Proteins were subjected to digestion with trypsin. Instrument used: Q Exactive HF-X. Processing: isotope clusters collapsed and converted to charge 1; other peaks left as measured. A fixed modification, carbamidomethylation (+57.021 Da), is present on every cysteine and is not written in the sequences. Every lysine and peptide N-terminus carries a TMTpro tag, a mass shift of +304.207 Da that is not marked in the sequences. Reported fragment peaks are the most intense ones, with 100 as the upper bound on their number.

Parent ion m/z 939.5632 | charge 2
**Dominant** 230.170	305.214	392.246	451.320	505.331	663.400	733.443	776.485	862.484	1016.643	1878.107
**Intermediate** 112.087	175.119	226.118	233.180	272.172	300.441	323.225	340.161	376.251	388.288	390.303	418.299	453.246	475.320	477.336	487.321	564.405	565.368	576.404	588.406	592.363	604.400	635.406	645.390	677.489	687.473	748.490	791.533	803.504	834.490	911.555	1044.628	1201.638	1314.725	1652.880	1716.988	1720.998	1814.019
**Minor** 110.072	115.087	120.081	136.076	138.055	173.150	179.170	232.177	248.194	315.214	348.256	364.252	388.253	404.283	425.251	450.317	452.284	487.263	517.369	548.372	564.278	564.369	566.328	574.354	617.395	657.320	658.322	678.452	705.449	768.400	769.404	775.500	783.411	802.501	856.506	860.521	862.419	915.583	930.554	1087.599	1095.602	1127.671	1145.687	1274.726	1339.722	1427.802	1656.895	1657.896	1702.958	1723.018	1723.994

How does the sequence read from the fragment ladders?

For the precursor at m/z 939.5632 in charge state 2+, the neutral mass is 1877.112 Da.

y series, reading in from the C-terminus, initial value water plus a proton (19.018):
y1 451.320: +432.302 = K(+304.21)
y2 548.372: +97.052 = P
y3 663.400: +115.028 = D
y ion 1145.687: +482.287 = an unassigned stretch
y ion 1274.726: +129.039 = E
Final y -> MH+: 603.39 = an unassigned stretch

The b ladder begins at 1.007 (a proton) and is read from the N-terminus:
b1 392.246: +391.239 = S with the terminal +304.21
b2 505.331: +113.085 = L/I
b3 604.400: +99.069 = V
b4 733.443: +129.043 = E
b ion 1427.802: +694.359 = an unassigned stretch
Between the last b ion and the whole peptide (MH+ - H2O): 432.31 = K(+304.21)

These singly charged ions give only part of the sequence: SLVE<gap 482.287>DPK. Mass does not tell L from I, so L stands for either.

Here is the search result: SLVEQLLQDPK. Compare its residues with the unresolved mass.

- QLLQ: calculated 482.285, observed 482.287
Peptide mass: 1877.112 Da (calculated).

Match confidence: high
Competing matches: SLVEQLQLDPK (very low)
Annotation under the best match: 305.214 = cleaved tag, 364.252 = a1, 392.246 = b1, 451.320 = y1, 477.336 = a2, 487.321 = b2-H2O, 505.331 = b2, 548.372 = y2, 576.404 = a3, 604.400 = b3, 645.390 = y3-H2O, 663.400 = y3, 705.449 = a4, 733.443 = b4, 930.554 = prec-H2O++, 1127.671 = y7-H2O, 1145.687 = y7, 1274.726 = y8, 1427.802 = b10